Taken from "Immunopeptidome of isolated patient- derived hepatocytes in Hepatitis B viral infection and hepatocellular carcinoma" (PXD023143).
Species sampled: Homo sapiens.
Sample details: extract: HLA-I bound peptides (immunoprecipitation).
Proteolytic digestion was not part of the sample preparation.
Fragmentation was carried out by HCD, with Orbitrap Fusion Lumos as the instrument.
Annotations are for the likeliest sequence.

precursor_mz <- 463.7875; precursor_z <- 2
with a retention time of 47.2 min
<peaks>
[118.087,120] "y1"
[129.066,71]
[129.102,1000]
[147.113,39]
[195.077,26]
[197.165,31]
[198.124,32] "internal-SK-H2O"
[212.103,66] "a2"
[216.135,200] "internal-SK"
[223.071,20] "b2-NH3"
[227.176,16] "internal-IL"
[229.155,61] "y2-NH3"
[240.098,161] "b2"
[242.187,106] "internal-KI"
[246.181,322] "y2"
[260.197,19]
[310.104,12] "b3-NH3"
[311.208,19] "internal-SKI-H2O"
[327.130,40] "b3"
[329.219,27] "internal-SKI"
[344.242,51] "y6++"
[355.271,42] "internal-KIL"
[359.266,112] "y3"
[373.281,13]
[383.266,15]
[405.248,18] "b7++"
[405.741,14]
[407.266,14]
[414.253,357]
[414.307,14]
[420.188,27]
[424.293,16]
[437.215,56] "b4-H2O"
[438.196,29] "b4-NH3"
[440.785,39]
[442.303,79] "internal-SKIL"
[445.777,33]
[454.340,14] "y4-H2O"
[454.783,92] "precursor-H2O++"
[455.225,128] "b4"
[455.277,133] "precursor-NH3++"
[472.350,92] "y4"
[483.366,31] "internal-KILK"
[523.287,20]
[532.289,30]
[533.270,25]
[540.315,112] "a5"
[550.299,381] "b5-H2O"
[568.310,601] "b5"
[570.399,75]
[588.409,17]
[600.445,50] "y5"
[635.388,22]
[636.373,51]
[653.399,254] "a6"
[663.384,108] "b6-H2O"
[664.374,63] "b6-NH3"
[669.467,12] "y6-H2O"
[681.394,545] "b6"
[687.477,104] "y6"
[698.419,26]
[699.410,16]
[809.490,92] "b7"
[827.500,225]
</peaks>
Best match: (pyro)-QQSKILKV
Probability correct: 99%
Other contenders: none found
Modifications: cyclisation to pyroglutamate on the N-terminus | Chemical formula: C42H75N11O12 | Calculated monoisotopic mass: 925.5597 Da | Error: +0.8 ppm | Explained intensity: 66% | Precursor neutral mass: 925.560 Da | Order not shown by the fragments: Q1-Q2